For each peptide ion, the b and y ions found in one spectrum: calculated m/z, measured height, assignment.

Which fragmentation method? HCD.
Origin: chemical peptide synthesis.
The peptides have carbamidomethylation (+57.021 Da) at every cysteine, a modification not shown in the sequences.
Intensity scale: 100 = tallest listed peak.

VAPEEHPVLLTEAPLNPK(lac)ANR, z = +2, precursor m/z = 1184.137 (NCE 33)
171.113   1 = b(2)
175.119   4 = y(1)
268.166   1 = b(3)
289.162   3 = y(2)
360.199   3 = y(3)
397.208   3 = b(4)
526.251   7 = b(5)
657.368   18 = y(5)
663.310   41 = b(6)
760.362   7 = b(7)
771.411   6 = y(6)
852.986   1 = y(15)^2
859.431   9 = b(8)
884.495   2 = y(7)
921.515   7 = y(16)^2
972.515   12 = b(9)
981.548   38 = y(8)
986.037   1 = y(17)^2
1052.585   30 = y(9)
1085.599   7 = b(10)
1099.084   17 = y(19)^2
1134.603   3 = y(20)^2
1181.627   16 = y(10)
1186.647   1 = b(11)
1282.675   38 = y(11)
1315.689   4 = b(12)
1386.726   7 = b(13)
1395.759   35 = y(12)
1508.843   25 = y(13)
1607.911   10 = y(14)
1704.964   100 = y(15)
1710.906   2 = b(16)
1842.023   5 = y(16)
1971.066   1 = y(17)

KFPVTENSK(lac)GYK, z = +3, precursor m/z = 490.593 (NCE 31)
147.113   71 = y(1)
184.102   4 = y(3)^2
236.650   3 = b(4)^2
276.171   35 = b(2)
284.160   25 = y(4)^2
287.173   4 = b(5)^2
310.176   29 = y(2)
327.676   10 = y(5)^2
367.198   50 = y(3)
373.223   13 = b(3)
452.232   5 = b(8)^2
472.292   100 = b(4)
549.277   19 = y(9)^2
552.290   8 = b(9)^2
573.340   16 = b(5)
597.804   2 = y(10)^2
654.346   54 = y(5)
662.333   5 = b(11)^2
702.382   8 = b(6)
768.389   100 = y(6)
897.431   26 = y(7)
903.457   3 = b(8)
998.479   12 = y(8)
1160.595   3 = b(10)

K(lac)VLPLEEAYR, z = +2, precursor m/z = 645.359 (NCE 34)
175.119   10 = y(1)
300.192   35 = b(2)
338.182   1 = y(2)
409.219   5 = y(3)
413.276   12 = b(3)
439.224   11 = y(7)^2
495.766   3 = y(8)^2
538.262   7 = y(4)
667.305   8 = y(5)
780.389   7 = y(6)
877.441   100 = y(7)
990.525   54 = y(8)
1089.594   8 = y(9)

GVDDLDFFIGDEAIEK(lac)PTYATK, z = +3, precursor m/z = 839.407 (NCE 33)
147.113   5 = y(1)
157.097   10 = b(2)
248.160   9 = y(2)
272.124   4 = b(3)
319.198   13 = y(3)
340.684   5 = y(6)^2
387.151   7 = b(4)
440.742   5 = y(7)^2
482.261   14 = y(4)
500.235   6 = b(5)
583.309   6 = y(5)
615.262   10 = b(6)
680.361   100 = y(6)
762.330   8 = b(7)
880.477   32 = y(7)
909.399   10 = b(8)
918.931   5 = b(16)^2
1009.520   48 = y(8)
1022.483   7 = b(9)
1122.604   19 = y(9)
1193.641   12 = y(10)
1194.531   3 = b(11)
1323.574   4 = b(12)
1394.611   2 = b(13)
1437.711   2 = y(12)
1494.732   8 = y(13)

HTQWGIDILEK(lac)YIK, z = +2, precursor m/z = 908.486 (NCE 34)
147.113   55 = y(1)
239.114   100 = b(2)
260.197   29 = y(2)
367.172   19 = b(3)
423.260   38 = y(3)
553.252   16 = b(4)
610.273   14 = b(5)
623.376   40 = y(4)
723.357   17 = b(6)
752.419   30 = y(5)
838.384   29 = b(7)
865.503   24 = y(6)
951.468   25 = b(8)
978.587   27 = y(7)
1064.552   19 = b(9)
1093.614   27 = y(8)
1193.595   55 = b(10)
1206.698   9 = y(9)
1263.719   37 = y(10)
1393.711   22 = b(11)
1449.799   37 = y(11)
1556.774   8 = b(12)
1577.857   9 = y(12)
1678.905   14 = y(13)

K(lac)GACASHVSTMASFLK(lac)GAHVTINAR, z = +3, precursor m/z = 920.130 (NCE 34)
175.119   17 = y(1)
246.156   6 = y(2)
258.145   14 = b(2)
329.182   27 = b(3)
360.199   13 = y(3)
405.733   20 = y(7)^2
441.251   3 = y(8)^2
469.762   11 = y(9)^2
473.283   12 = y(4)
569.820   15 = y(10)^2
574.331   54 = y(5)
626.362   7 = y(11)^2
673.399   45 = y(6)
699.896   4 = y(12)^2
743.412   5 = y(13)^2
778.931   3 = y(14)^2
810.458   38 = y(7)
844.451   2 = y(15)^2
881.495   18 = y(8)
938.517   100 = y(9)
988.025   6 = y(18)^2
1056.555   6 = y(19)^2
1100.071   4 = y(20)^2
1138.633   55 = y(10)
1251.717   21 = y(11)
1398.785   9 = y(12)
1485.817   13 = y(13)
1556.854   6 = y(14)
1875.974   5 = y(17)

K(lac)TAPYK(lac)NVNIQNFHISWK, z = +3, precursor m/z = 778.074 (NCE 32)
147.113   71 = y(1)
302.171   71 = b(2)
317.166   3 = b(5)^2
333.192   65 = y(2)
335.687   19 = y(5)^2
373.208   82 = b(3)
409.221   11 = y(6)^2
417.224   25 = b(6)^2
420.224   100 = y(3)
466.243   11 = y(7)^2
470.261   6 = b(4)
474.245   13 = b(7)^2
523.779   7 = b(8)^2
530.272   16 = y(8)^2
533.308   34 = y(4)
580.801   5 = b(9)^2
586.814   8 = y(9)^2
633.324   29 = b(5)
643.836   19 = y(10)^2
670.367   13 = y(5)
693.370   24 = y(11)^2
750.391   7 = y(12)^2
817.436   28 = y(6)
850.449   21 = y(13)^2
931.478   73 = y(7)
931.981   1 = y(14)^2
947.483   38 = b(7)
980.507   43 = y(15)^2
1016.026   10 = y(16)^2
1046.552   5 = b(8)
1059.537   55 = y(8)
1172.621   20 = y(9)
1273.679   8 = b(10)
1286.664   43 = y(10)
1385.732   15 = y(11)
1499.775   7 = y(12)
1862.955   2 = y(14)

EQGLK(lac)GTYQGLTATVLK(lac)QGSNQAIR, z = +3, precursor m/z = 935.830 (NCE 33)
175.119   80 = y(1)
258.108   18 = b(2)
288.203   25 = y(2)
359.240   13 = y(3)
487.299   24 = y(4)
537.289   21 = y(9)^2
567.775   12 = b(10)^2
601.342   13 = y(5)
628.330   12 = b(5)
688.374   17 = y(6)
745.395   85 = y(7)
873.454   100 = y(8)
1073.570   73 = y(9)
1134.543   16 = b(10)
1186.654   70 = y(10)
1386.770   23 = y(12)
1558.855   14 = y(14)

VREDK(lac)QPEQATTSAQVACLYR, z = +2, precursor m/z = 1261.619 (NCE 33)
175.119   47 = y(1)
338.182   12 = y(2)
500.246   100 = b(4)
700.362   18 = b(5)
828.421   34 = b(6)
1054.516   21 = b(8)
1253.612   34 = b(10)

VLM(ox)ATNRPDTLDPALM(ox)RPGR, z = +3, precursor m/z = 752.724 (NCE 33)
175.119   5 = y(1)
213.160   4 = b(2)
232.140   2 = y(2)
329.193   3 = y(3)
360.195   3 = b(3)
457.255   100 = y(8)^2
558.279   1 = b(10)^2
621.835   4 = y(11)^2
727.875   2 = y(13)^2
913.504   2 = y(8)
948.989   1 = y(17)^2
1014.504   6 = b(9)
1343.662   33 = b(12)

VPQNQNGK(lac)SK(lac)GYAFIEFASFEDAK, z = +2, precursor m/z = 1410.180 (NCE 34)
147.113   24 = y(1)
218.150   52 = y(2)
462.219   34 = y(4)
567.289   27 = b(5)
696.320   100 = y(6)
767.357   57 = y(7)
914.425   67 = y(8)
1043.468   39 = y(9)
1156.552   31 = y(10)
1303.620   36 = y(11)

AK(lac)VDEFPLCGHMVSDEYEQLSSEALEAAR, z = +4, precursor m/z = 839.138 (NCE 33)
175.119   21 = y(1)
246.156   11 = y(2)
272.160   55 = b(2)
317.193   15 = y(3)
371.229   17 = b(3)
446.236   22 = y(4)
559.320   25 = y(5)
630.357   39 = y(6)
759.400   18 = y(7)
762.367   14 = b(6)
846.432   40 = y(8)
933.464   100 = y(9)
1025.948   9 = b(17)^2
1046.548   29 = y(10)
1174.606   9 = y(11)

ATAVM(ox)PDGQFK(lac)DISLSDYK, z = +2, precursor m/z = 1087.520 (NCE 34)
147.113   34 = y(1)
173.092   27 = b(2)
244.129   44 = b(3)
310.176   100 = y(2)
343.198   54 = b(4)
425.203   23 = y(3)
490.233   10 = b(5)
512.235   47 = y(4)
625.319   21 = y(5)
712.351   78 = y(6)
825.435   36 = y(7)
940.462   32 = y(8)
1140.578   13 = y(9)
1287.647   20 = y(10)
1472.727   12 = y(12)
1587.754   5 = y(13)
1684.807   27 = y(14)

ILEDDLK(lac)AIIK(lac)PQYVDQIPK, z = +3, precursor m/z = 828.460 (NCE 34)
147.113   19 = y(1)
227.175   22 = b(2)
244.166   54 = y(2)
450.240   5 = b(7)^2
485.308   8 = y(4)
544.293   12 = y(9)^2
586.272   14 = b(5)
600.335   12 = y(5)
699.356   5 = b(6)
699.404   10 = y(6)
862.467   24 = y(7)
899.472   14 = b(7)
942.522   7 = b(15)^2
970.509   42 = b(8)
990.525   10 = y(8)
1083.593   19 = b(9)
1087.578   100 = y(9)
1196.677   6 = b(10)
1287.694   9 = y(10)
1400.778   7 = y(11)